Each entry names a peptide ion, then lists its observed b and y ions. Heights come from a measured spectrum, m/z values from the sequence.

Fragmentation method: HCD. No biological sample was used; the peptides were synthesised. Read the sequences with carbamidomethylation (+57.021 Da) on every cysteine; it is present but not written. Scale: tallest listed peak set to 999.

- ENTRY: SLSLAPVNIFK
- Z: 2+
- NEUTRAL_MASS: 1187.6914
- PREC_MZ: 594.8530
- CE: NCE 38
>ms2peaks
147.113 / 150 (y(1))
201.123 / 999 (b(2))
288.155 / 340 (b(3))
294.181 / 310 (y(2))
359.218 / 100 (y(6) 2+)
394.737 / 30 (y(7) 2+)
401.239 / 20 (b(4))
407.265 / 110 (y(3))
521.308 / 360 (y(4))
620.377 / 70 (y(5))
717.429 / 879 (y(6))
788.466 / 410 (y(7))
901.551 / 60 (y(8))
988.583 / 180 (y(9))

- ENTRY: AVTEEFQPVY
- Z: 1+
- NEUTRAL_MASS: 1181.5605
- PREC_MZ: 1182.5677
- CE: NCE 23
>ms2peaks
281.150 / 20 (y(2))
378.202 / 160 (y(3))
401.203 / 40 (b(4))
506.261 / 190 (y(4))
530.246 / 220 (b(5))
653.329 / 40 (y(5))
677.314 / 330 (b(6))
782.372 / 20 (y(6))
805.373 / 999 (b(7))
902.425 / 60 (b(8))
911.415 / 10 (y(7))
1001.494 / 210 (b(9))
1012.462 / 20 (y(8))

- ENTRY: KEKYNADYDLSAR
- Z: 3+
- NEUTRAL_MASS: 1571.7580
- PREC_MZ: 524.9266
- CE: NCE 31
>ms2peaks
175.119 / 140 (y(1))
223.640 / 40 (y(4) 2+)
246.156 / 80 (y(2))
258.145 / 50 (b(2))
281.153 / 30 (y(5) 2+)
333.188 / 599 (y(3))
362.685 / 60 (y(6) 2+)
367.695 / 30 (b(6) 2+)
425.209 / 70 (b(7) 2+)
446.272 / 749 (y(4))
549.303 / 20 (b(4))
561.299 / 999 (y(5))
564.254 / 50 (b(9) 2+)
663.346 / 140 (b(5))
724.362 / 390 (y(6))
734.383 / 150 (b(6))
839.389 / 340 (y(7))
849.410 / 440 (b(7))
910.427 / 110 (y(8))
1012.473 / 30 (b(8))
1127.500 / 90 (b(9))

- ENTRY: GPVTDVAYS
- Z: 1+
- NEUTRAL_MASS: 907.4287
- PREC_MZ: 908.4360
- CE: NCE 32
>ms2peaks
155.081 / 659 (b(2))
254.150 / 709 (b(3))
269.113 / 240 (y(2))
355.198 / 370 (b(4))
470.225 / 999 (b(5))
569.293 / 470 (b(6))
640.330 / 559 (b(7))

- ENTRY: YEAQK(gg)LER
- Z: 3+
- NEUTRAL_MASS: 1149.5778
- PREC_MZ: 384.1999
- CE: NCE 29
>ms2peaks
175.119 / 400 (y(1))
293.113 / 430 (b(2))
304.162 / 699 (y(2))
330.195 / 50 (y(4) 2+)
364.150 / 90 (b(3))
394.225 / 30 (y(5) 2+)
417.246 / 999 (y(3))
429.743 / 60 (y(6) 2+)
492.209 / 40 (b(4))
659.383 / 330 (y(4))
787.442 / 60 (y(5))
858.479 / 10 (y(6))

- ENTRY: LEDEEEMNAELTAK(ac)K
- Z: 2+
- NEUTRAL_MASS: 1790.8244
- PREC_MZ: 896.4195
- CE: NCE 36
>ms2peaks
147.113 / 140 (y(1))
243.134 / 609 (b(2))
317.218 / 999 (y(2))
358.161 / 390 (b(3))
388.255 / 490 (y(3))
489.303 / 819 (y(4))
602.387 / 390 (y(5))
731.430 / 300 (y(6))
802.467 / 180 (y(7))
916.510 / 360 (y(8))
1047.550 / 340 (y(9))
1176.593 / 140 (y(10))
1305.635 / 150 (y(11))

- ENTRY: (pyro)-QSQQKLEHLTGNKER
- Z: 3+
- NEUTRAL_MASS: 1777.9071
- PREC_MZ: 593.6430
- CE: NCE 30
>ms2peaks
175.119 / 150 (y(1))
199.071 / 40 (b(2))
327.130 / 130 (b(3))
352.688 / 70 (y(6) 2+)
409.230 / 200 (y(7) 2+)
455.188 / 80 (b(4))
477.759 / 260 (y(8) 2+)
481.738 / 819 (b(8) 2+)
538.280 / 210 (b(9) 2+)
542.281 / 100 (y(9) 2+)
546.299 / 70 (y(4))
583.283 / 60 (b(5))
588.804 / 80 (b(10) 2+)
598.823 / 360 (y(10) 2+)
603.321 / 380 (y(5))
662.870 / 350 (y(11) 2+)
696.367 / 70 (b(6))
704.369 / 999 (y(6))
726.900 / 120 (y(12) 2+)
738.384 / 100 (b(13) 2+)
802.905 / 60 (b(14) 2+)
817.453 / 350 (y(7))
825.410 / 310 (b(7))
954.512 / 40 (y(8))
962.469 / 230 (b(8))

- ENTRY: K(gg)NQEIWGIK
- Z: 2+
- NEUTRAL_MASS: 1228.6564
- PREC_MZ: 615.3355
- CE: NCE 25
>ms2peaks
147.113 / 559 (y(1))
260.197 / 120 (y(2))
317.218 / 669 (y(3))
357.188 / 330 (b(2))
485.247 / 200 (b(3))
485.741 / 60 (b(7) 2+)
503.298 / 839 (y(4))
542.283 / 20 (b(8) 2+)
614.289 / 170 (b(4))
616.382 / 370 (y(5))
727.373 / 450 (b(5))
745.424 / 440 (y(6))
873.483 / 999 (y(7))
913.453 / 340 (b(6))
970.474 / 380 (b(7))
987.526 / 579 (y(8))
1083.558 / 480 (b(8))